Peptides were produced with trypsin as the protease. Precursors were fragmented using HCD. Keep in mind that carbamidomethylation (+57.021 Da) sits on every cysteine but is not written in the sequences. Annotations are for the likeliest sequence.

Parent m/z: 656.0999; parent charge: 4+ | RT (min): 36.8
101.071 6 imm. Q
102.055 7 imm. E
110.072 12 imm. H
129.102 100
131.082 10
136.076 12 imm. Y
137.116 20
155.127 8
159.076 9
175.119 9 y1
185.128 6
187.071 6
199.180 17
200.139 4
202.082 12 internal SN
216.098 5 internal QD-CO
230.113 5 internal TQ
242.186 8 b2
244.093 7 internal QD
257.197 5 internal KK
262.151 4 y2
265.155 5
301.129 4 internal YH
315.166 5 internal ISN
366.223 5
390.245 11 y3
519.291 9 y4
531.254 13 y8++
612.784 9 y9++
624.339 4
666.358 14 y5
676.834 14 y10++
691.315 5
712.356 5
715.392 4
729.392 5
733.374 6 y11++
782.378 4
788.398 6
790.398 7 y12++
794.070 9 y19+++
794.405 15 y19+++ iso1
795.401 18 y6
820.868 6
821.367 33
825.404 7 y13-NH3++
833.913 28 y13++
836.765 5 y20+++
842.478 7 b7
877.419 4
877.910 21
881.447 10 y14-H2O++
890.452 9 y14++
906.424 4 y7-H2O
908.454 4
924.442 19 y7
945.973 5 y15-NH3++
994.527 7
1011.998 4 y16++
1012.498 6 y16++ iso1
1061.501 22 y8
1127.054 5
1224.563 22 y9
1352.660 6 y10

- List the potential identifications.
  IKKTQDQISNIKYHEEFEKSR, very high

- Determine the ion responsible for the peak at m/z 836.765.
  The ion y20+++ accounts for m/z 836.765: the last 20 residues (KKTQDQISNIKYHEEFEKSR), charge 3+.